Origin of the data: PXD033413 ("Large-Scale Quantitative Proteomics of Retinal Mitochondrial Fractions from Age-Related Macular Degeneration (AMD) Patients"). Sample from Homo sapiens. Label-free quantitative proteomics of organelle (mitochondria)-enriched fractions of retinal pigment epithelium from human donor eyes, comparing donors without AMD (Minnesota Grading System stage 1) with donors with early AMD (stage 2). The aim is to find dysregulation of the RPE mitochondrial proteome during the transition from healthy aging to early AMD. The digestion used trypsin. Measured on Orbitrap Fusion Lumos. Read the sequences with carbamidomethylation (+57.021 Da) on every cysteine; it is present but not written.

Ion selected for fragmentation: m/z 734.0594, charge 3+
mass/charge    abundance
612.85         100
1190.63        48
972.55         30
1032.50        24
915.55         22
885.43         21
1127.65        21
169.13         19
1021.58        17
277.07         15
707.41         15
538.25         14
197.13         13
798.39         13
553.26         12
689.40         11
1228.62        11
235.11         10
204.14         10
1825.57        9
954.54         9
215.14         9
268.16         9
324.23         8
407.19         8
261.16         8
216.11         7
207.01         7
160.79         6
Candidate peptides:
- ELILHTPPAPVFSFLFDEK	very likely
Modifications: none | Elemental formula: C107H158N22O28 | Calculated monoisotopic mass: 2199.1616 Da | Error: -2.4 ppm | Matched intensity: 33% | Bond coverage: 6 of 18 | Protein: E3 ubiquitin-protein ligase TRIM36 (TRIM36, Q9NQ86) | Position in protein: 502-520 | Protein's organism: Homo sapiens | Order not shown by the fragments: E1-T6, P7-A9, P10-V11, F14-L15, F16-K19
Peak identities:
a(2)	215.14
int(APV)	268.16
y(4)	538.25
b(6)-H2O	689.40
b(6)	707.41
y(6)	798.39
y(7)	885.43
b(9)-H2O	954.54
b(9)	972.55
y(8)	1032.50
y(10)	1228.62